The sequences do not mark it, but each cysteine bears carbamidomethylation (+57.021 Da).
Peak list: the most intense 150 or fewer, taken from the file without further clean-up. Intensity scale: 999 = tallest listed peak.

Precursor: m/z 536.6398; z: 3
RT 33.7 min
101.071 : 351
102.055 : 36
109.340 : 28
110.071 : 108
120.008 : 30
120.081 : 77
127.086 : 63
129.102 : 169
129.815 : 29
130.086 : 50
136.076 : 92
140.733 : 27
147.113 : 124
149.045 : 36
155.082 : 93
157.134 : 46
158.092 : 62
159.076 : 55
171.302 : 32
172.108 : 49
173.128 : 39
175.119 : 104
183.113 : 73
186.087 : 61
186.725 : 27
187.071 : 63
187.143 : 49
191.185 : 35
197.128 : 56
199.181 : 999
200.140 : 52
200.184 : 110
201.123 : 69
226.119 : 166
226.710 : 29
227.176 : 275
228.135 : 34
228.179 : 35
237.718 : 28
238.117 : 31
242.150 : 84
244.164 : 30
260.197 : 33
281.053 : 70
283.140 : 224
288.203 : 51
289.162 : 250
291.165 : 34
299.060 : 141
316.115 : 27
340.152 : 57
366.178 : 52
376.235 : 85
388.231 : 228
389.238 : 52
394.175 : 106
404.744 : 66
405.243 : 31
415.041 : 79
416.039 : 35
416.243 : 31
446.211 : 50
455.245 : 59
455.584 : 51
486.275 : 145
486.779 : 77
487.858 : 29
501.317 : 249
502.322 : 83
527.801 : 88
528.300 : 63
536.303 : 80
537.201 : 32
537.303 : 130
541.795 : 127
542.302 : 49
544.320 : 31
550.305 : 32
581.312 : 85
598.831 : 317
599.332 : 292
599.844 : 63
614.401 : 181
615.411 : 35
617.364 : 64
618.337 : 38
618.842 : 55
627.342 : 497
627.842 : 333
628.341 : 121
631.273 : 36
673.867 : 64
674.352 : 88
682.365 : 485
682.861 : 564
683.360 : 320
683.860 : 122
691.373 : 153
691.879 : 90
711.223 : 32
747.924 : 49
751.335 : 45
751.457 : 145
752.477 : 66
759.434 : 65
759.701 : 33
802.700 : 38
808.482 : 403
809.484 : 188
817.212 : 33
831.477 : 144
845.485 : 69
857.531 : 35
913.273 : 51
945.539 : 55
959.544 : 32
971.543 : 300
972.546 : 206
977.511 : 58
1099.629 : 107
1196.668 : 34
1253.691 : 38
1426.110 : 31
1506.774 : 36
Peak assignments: 175.119: y1 +R; 289.162: y3 +GG; 388.231: y4 +V; 501.317: y5 +L; 614.401: y6 +L; 751.457: y7 +H; 376.235: y7++; 808.482: y8 +G; 404.744: y8++; 971.543: y9 +Y; 486.275: y9++; 550.305: y10++ +Q; 598.831: y11++ +P; 627.342: y12++ +G; 691.373: y13++ +Q; 227.176: b2 +LI; 158.092: y1-NH3; 541.795: y10-NH3++; 682.861: y13-NH3++; 199.181: a2; 127.086: int(GP-CO); 155.082: int(GP); 186.087: int(QG); 226.119: int(PQ); 242.150: int(IQ); 283.140: int(QGP); 101.071: immonium Q; 110.071: immonium H; 136.076: immonium Y; 200.184: a2 iso1; 228.179: b2 iso1; 389.238: y4 iso1; 405.243: y8++ iso1; 486.779: y9++ iso1; 502.322: y5 iso1; 599.332: y11++ iso1; 627.842: y12++ iso1; 628.341: y12++ iso2; 683.360: y13-NH3++ iso1; 683.860: y13-NH3++ iso2; 691.879: y13++ iso1; 809.484: y8 iso1; 972.546: y9 iso1
Top hit: LIQGPQYGHLLVGGR (prob. 99%)
Modifications: none
Molecular formula: C73H118N22O19
Calculated monoisotopic mass: 1606.8944 Da
Intensity explained: 64%
Cleavages seen: 12 of 14
Protein's organism: Homo sapiens
Measured neutral mass: 1606.898 Da

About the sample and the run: Source species: Homo sapiens. Digestion was done with trypsin. Fragmented using HCD.